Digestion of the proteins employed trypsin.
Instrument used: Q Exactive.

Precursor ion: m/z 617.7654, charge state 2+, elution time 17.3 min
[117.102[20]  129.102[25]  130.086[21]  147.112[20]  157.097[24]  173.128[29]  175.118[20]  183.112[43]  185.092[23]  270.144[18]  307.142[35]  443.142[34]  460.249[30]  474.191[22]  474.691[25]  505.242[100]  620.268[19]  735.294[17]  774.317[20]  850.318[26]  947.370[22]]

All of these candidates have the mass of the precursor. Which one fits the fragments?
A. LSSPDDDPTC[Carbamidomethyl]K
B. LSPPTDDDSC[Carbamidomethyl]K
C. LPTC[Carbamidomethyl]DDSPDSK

(A)
Count the b and y ions that match: 8 for A, 2 for B and 1 for C.

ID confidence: confident, 99%
Peak identities:
ion	m/z
y1-18	129.10
y1-17	130.09
y1	147.11
internal-SP-28	157.10
a2	173.13
b2-18	183.11
internal-SP	185.09
b3-18	270.14
y2	307.14
internal-PDDD	443.14
y8^2	474.19
y8^2 13C	474.69
y4	505.24
y5	620.27
y6	735.29
y7	850.32
y8	947.37